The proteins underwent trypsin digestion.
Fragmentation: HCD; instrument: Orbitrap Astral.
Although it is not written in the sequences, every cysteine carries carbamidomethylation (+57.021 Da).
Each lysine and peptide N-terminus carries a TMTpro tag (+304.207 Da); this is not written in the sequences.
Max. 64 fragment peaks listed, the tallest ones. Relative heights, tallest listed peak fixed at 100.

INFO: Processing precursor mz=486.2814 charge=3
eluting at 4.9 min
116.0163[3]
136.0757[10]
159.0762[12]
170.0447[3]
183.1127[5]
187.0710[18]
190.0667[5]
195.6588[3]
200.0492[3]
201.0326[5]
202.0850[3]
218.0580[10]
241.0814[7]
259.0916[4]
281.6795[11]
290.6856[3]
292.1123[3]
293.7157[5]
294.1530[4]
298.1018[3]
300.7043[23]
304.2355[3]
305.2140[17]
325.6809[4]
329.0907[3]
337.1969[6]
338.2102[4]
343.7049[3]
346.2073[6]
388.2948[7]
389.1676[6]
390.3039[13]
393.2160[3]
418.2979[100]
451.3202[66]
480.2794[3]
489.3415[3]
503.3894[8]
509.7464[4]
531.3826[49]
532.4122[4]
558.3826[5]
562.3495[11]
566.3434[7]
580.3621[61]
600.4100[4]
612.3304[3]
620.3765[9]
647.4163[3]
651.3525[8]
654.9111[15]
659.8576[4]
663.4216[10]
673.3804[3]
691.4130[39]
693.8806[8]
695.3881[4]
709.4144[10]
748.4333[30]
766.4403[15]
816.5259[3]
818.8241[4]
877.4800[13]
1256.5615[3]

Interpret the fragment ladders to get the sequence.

For precursor m/z 486.2814 and charge 3+: neutral mass 1455.822 Da.

With water plus a proton (19.018) as the starting point, the y ladder from the C-terminus reads:
y1 451.3202: +432.3024 = K(+304.21)
y2 580.3621: +129.0419 = E
y3 709.4144: +129.0523 = E
How far from the last y ion to MH+? 747.42 = a gap of unknown composition

The b-ion series, read from the N-terminus, with a start of 1.007 (one proton):
b1 418.2979: +417.2906 = L/I with the terminal +304.21
b2 531.3826: +113.0847 = L/I
b3 691.4130: +160.0304 = C(+57.02)
b4 748.4333: +57.0203 = G
b5 877.4800: +129.0467 = E
Gap between the last b ion and the whole peptide (MH+, less water): 561.34 = a gap that could be E + K(+304.21)

matched_peptide = LLCGEEK; calculated_mass = 1455.825 Da. Caveat: nothing in these steps tells L from I.

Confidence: near certain, 99%
Peak labels:
159.0762  int. GE-CO
187.0710  int. GE
218.0580  int. CG
241.0814  int. EE-H2O
259.0916  int. EE
281.6795  y2-H2O 2+
290.6856  y2 2+
305.2140  whole tag
390.3039  a1
418.2979  b1
451.3202  y1
480.2794  prec-H2O 3+
503.3894  a2
531.3826  b2
562.3495  y2-H2O
580.3621  y2
663.4216  a3
691.4130  b3
709.4144  y3
748.4333  b4
877.4800  b5